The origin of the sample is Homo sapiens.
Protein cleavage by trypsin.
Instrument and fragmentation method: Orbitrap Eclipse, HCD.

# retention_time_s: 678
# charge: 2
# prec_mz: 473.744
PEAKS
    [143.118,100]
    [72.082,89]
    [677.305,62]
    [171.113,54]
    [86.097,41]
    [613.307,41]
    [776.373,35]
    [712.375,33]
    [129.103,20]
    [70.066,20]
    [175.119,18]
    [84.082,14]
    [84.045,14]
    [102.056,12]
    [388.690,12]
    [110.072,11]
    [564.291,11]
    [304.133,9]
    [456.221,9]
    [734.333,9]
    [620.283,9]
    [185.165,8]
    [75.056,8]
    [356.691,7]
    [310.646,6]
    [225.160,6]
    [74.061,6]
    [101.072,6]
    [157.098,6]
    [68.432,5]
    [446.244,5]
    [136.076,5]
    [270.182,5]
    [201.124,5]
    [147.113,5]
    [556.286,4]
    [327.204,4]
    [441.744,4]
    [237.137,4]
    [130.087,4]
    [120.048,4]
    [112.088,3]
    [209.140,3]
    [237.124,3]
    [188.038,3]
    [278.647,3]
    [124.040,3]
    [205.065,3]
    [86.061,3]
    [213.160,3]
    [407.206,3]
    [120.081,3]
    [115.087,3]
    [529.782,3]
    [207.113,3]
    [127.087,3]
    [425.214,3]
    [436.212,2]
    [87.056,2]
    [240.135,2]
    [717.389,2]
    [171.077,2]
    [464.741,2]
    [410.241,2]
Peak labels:
m/z 143.12: a2
m/z 72.08: V immonium
m/z 677.31: y6
m/z 171.11: b2
m/z 86.10: L/I immonium
m/z 776.37: y7
m/z 129.10: VG-CO internal
m/z 70.07: P immonium
m/z 175.12: y1
m/z 84.05: Q-NH3 immonium
m/z 388.69: y7++
m/z 620.28: y5
m/z 185.17: IV-CO internal
m/z 310.65: y5++
m/z 101.07: Q immonium
m/z 157.10: VG internal
m/z 270.18: b3
m/z 327.20: b4
m/z 112.09: R-NH3 immonium
m/z 213.16: IV internal
m/z 464.74: precursor-H2O++
ID: GIVGM[Dioxidation]PGQR (confidence 90%)
Modifications: dioxidation on M5
Calculated monoisotopic mass: 945.4702 Da
Bonds covered: 4 of 8
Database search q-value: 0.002
Organism: Homo sapiens
Observed mass: 945.473 Da